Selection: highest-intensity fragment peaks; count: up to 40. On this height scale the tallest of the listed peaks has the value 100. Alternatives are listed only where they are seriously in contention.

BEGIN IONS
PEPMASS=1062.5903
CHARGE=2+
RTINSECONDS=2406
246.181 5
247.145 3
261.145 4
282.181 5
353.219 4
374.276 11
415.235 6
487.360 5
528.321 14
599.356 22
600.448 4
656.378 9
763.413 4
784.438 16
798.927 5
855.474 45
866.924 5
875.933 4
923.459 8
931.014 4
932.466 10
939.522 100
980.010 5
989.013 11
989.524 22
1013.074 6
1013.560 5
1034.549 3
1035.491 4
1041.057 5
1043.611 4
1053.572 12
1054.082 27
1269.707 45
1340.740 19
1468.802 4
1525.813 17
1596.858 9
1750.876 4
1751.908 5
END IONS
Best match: VFPALAGQAPEEQGEIIKVK
Estimated confidence: 99%
Molecular formula: C97H158N24O29
Calculated monoisotopic mass: 2123.1627 Da
Precursor error: +1.6 ppm
Explained intensity: 84%
Measured neutral mass: 2123.166 Da
Fragment assignments: 246.181 = y2, 247.145 = b2, 282.181 = internal PAL, 353.219 = internal PALA, 374.276 = y3, 415.235 = b4, 487.360 = y4, 528.321 = b5, 599.356 = b6, 600.448 = y5, 656.378 = b7, 763.413 = y14(2+), 784.438 = b8, 798.927 = y15(2+), 855.474 = b9, 939.522 = y18(2+), 989.524 = b19(2+), 1043.611 = y9, 1053.572 = prec-H2O(2+), 1054.082 = prec-NH3(2+), 1269.707 = y11, 1340.740 = y12, 1468.802 = y13, 1525.813 = y14, 1596.858 = y15

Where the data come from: Sample details: run type: standard. The fragmentation method was HCD. Material: synthetic peptides.